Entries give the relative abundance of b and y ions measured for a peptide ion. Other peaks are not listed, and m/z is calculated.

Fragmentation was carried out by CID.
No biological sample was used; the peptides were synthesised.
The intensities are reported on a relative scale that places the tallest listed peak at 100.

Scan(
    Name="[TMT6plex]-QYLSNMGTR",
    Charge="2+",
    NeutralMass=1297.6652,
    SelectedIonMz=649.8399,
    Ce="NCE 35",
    mass=[276.167, 289.639, 333.188, 358.229, 464.229, 521.292, 578.271, 634.376, 665.304, 721.408, 778.388, 835.451, 941.451, 966.492, 1023.513, 1124.561],
    height=[2, 1, 5, 63, 12, 50, 10, 65, 35, 20, 42, 49, 100, 38, 23, 28],
    label=["y2", "y5 2+", "y3", "b1", "y4", "b2", "y5", "b3", "y6", "b4", "y7", "b5", "y8", "b6", "b7", "b8"]
)

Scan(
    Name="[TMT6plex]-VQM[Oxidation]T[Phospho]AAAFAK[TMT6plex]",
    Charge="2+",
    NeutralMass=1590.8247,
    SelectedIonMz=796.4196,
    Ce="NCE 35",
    mass=[329.239, 376.276, 447.313, 457.297, 568.275, 594.381, 604.333, 665.418, 736.456, 785.347, 807.493, 856.384, 927.421, 988.507, 998.458, 1135.542, 1145.526, 1216.563],
    height=[10, 22, 16, 14, 1, 28, 8, 42, 31, 1, 100, 3, 25, 3, 16, 3, 8, 10],
    label=["b1", "y1", "y2", "b2", "y8 2+", "y3", "b3", "y4", "y5", "b4", "y6", "b5", "b6", "y7", "b7", "y8", "b8", "b9"]
)

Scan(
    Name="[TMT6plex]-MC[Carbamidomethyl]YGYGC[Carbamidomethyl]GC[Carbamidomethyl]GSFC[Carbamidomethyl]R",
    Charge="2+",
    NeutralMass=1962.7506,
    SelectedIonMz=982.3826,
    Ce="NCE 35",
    mass=[335.150, 361.211, 422.165, 482.218, 521.241, 530.692, 569.250, 612.223, 626.271, 640.734, 684.305, 722.266, 741.326, 786.302, 802.281, 843.324, 904.389, 961.411, 1003.354, 1060.376, 1121.442, 1178.463, 1223.439, 1280.461, 1338.494, 1395.515, 1443.524, 1482.547, 1603.554, 1629.616, 1789.646],
    height=[6, 28, 6, 6, 61, 13, 12, 3, 29, 9, 48, 10, 61, 25, 10, 100, 83, 88, 38, 85, 51, 39, 39, 90, 32, 17, 49, 23, 58, 19, 25],
    label=["y2", "b1", "y7 2+", "y3", "b2", "y9 2+", "y4", "y10 2+", "y5", "y11 2+", "b3", "y12 2+", "b4", "y6", "y13 2+", "y7", "b5", "b6", "y8", "y9", "b7", "b8", "y10", "y11", "b9", "b10", "y12", "b11", "y13", "b12", "b13"]
)

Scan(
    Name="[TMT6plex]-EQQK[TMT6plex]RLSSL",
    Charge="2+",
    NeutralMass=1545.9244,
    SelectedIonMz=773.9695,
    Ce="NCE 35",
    mass=[359.213, 487.271, 530.837, 564.848, 575.351, 594.867, 615.330, 621.390, 664.906, 708.422, 932.609, 972.588, 1060.668, 1128.689, 1188.726],
    height=[15, 12, 5, 46, 11, 100, 10, 26, 40, 82, 9, 7, 8, 1, 15],
    label=["b1", "b2", "y7 2+", "b5 2+", "y5", "y8 2+", "b3", "b6 2+", "b7 2+", "b8 2+", "y6", "b4", "y7", "b5", "y8"]
)

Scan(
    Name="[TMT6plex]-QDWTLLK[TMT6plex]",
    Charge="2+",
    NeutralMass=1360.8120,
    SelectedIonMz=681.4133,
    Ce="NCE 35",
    mass=[358.229, 376.276, 473.256, 489.360, 602.444, 659.335, 703.492, 760.383, 873.467, 889.571, 986.551, 1004.598],
    height=[16, 32, 96, 24, 22, 32, 26, 18, 24, 100, 30, 34],
    label=["b1", "y1", "b2", "y2", "y3", "b3", "y4", "b4", "b5", "y5", "b6", "y6"]
)

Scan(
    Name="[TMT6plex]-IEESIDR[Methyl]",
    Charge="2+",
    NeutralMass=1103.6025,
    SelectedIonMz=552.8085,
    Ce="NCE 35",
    mass=[189.135, 304.162, 317.164, 343.254, 417.246, 472.297, 504.278, 601.339, 633.320, 688.371, 762.363, 801.456, 916.482],
    height=[100, 2, 3, 39, 3, 35, 43, 31, 17, 17, 23, 13, 64],
    label=["y1", "y2", "y5 2+", "b1", "y3", "b2", "y4", "b3", "y5", "b4", "y6", "b5", "b6"]
)

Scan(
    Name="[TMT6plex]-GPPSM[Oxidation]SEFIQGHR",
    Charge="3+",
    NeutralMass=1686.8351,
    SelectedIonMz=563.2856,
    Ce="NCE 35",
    mass=[175.119, 287.192, 305.675, 312.178, 369.199, 379.209, 384.244, 443.730, 481.297, 487.246, 497.258, 568.329, 610.342, 715.365, 757.410, 802.397, 886.453, 931.439, 973.485, 1078.508],
    height=[11, 11, 5, 11, 63, 21, 21, 5, 11, 21, 89, 21, 63, 37, 100, 11, 11, 37, 21, 16],
    label=["y1", "b1", "y5 2+", "y2", "y3", "y6 2+", "b2", "y7 2+", "b3", "y8 2+", "y4", "b4", "y5", "b5", "y6", "b6", "y7", "b7", "y8", "b8"]
)

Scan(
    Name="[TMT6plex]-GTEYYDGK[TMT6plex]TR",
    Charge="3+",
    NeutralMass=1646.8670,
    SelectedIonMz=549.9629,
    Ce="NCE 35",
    mass=[175.119, 287.192, 345.727, 388.239, 403.240, 484.772, 517.282, 566.303, 630.825, 633.424, 680.345, 681.349, 686.861, 690.446, 737.385, 805.473, 843.409, 958.436],
    height=[6, 1, 100, 2, 3, 3, 24, 25, 4, 1, 14, 8, 11, 6, 18, 1, 3, 45],
    label=["y1", "b1", "y4 2+", "b2", "y5 2+", "y6 2+", "b3", "y7 2+", "y8 2+", "y3", "b4", "y9 2+", "b8 2+", "y4", "b9 2+", "y5", "b5", "b6"]
)

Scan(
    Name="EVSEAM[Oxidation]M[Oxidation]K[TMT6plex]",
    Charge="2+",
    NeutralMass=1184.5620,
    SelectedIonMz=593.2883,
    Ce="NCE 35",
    mass=[229.118, 371.195, 376.276, 435.717, 445.193, 479.233, 516.230, 523.311, 528.767, 663.265, 670.347, 741.384, 810.301, 870.426, 957.458, 1056.527],
    height=[1, 28, 34, 25, 10, 100, 16, 32, 8, 3, 37, 27, 15, 10, 8, 4],
    label=["b2", "y4 2+", "y1", "y5 2+", "b4", "y6 2+", "b5", "y2", "y7 2+", "b6", "y3", "y4", "b7", "y5", "y6", "y7"]
)

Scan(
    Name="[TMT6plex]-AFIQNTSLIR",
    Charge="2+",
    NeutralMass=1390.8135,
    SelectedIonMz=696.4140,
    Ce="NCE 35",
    mass=[288.203, 301.207, 352.208, 401.287, 416.238, 448.276, 472.780, 488.319, 561.360, 589.367, 689.418, 703.410, 803.461, 831.468, 904.509, 944.552, 991.541, 1091.621, 1104.625, 1217.709],
    height=[4, 60, 1, 6, 3, 93, 2, 15, 80, 15, 22, 24, 31, 72, 22, 69, 38, 100, 50, 48],
    label=["y2", "b1", "y6 2+", "y3", "y7 2+", "b2", "y8 2+", "y4", "b3", "y5", "b4", "y6", "b5", "y7", "b6", "y8", "b7", "y9", "b8", "b9"]
)

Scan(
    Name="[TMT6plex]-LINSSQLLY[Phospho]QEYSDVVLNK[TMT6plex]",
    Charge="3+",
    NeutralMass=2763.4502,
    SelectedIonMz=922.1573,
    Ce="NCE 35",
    mass=[343.254, 376.276, 401.273, 456.338, 458.787, 490.319, 502.303, 570.381, 583.835, 603.403, 648.356, 657.413, 702.471, 712.385, 744.445, 801.540, 833.900, 872.504, 890.442, 916.567, 946.984, 985.588, 1003.599, 1011.013, 1054.529, 1098.045, 1098.672, 1155.067, 1166.662, 1211.609, 1295.704, 1341.702, 1469.760, 1598.803, 1761.866],
    height=[6, 48, 2, 6, 2, 51, 1, 5, 2, 60, 1, 7, 44, 7, 6, 23, 20, 52, 100, 1, 6, 20, 17, 7, 2, 5, 35, 4, 11, 5, 5, 26, 7, 6, 2],
    label=["b1", "y1", "y5 2+", "b2", "y6 2+", "y2", "y7 2+", "b3", "y8 2+", "y3", "y9 2+", "b4", "y4", "y10 2+", "b5", "y5", "y11 2+", "b6", "y12 2+", "y6", "y13 2+", "b7", "y7", "y14 2+", "y15 2+", "y16 2+", "b8", "y17 2+", "y8", "y18 2+", "y9", "b9", "b10", "b11", "b12"]
)

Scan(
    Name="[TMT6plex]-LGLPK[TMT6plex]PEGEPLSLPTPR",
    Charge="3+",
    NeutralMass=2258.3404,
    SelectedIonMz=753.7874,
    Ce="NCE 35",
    mass=[373.219, 470.272, 533.798, 597.387, 598.320, 610.413, 625.897, 670.388, 690.419, 783.472, 795.487, 825.475, 874.001, 880.525, 895.545, 930.543, 944.071, 959.054, 967.670, 994.595, 1009.568, 1043.122, 1066.589, 1193.766, 1195.632, 1250.787, 1292.684, 1379.830, 1589.967, 1746.995],
    height=[2, 16, 2, 27, 45, 2, 14, 10, 33, 5, 11, 14, 79, 100, 15, 7, 2, 34, 8, 9, 7, 14, 46, 2, 5, 2, 65, 4, 6, 2],
    label=["y3", "y4", "y10 2+", "b7 2+", "y11 2+", "b4", "b8 2+", "y6", "b9 2+", "y7", "b11 2+", "y13 2+", "y14 2+", "y8", "b13 2+", "y15 2+", "b14 2+", "y16 2+", "b5", "b15 2+", "y9", "b16 2+", "y10", "b7", "y11", "b8", "y12", "b9", "b11", "y14"]
)